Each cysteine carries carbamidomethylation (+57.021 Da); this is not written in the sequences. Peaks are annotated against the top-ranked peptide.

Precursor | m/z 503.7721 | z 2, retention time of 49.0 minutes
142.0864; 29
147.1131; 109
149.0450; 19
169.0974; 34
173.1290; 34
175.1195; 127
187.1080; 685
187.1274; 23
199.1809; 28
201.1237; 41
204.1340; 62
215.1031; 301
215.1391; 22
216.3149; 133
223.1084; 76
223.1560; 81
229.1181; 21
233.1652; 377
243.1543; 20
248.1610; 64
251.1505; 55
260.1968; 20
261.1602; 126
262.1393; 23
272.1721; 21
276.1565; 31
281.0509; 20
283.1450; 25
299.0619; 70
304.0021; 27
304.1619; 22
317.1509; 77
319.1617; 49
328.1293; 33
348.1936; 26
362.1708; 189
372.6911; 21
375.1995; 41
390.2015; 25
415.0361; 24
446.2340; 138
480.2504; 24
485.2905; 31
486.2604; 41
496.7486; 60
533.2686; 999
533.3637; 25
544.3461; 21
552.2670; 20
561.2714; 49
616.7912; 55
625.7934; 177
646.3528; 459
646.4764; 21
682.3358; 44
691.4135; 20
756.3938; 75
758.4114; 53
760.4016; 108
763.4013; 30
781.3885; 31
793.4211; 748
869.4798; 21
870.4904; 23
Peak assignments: 147.1131 = y1, 276.1565 = y2, 480.2504 = y4, 756.3938 = y6, 869.4798 = y7, 251.1505 = b2, 223.1560 = a2, 870.4904 = y7 isotope
Proposed peptide: HILYFGEK 0.90
Modified residues: none | Calculated mass: 1005.5284 Da | Mass error: +1.3 ppm | Bonds covered: 5 of 7 | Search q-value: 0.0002 | Protein's organism: Bos taurus

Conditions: Organism: Bos taurus. Sample details: material: testes parenchyma. Peptides were produced with trypsin as the protease. Measured on Q Exactive (HCD).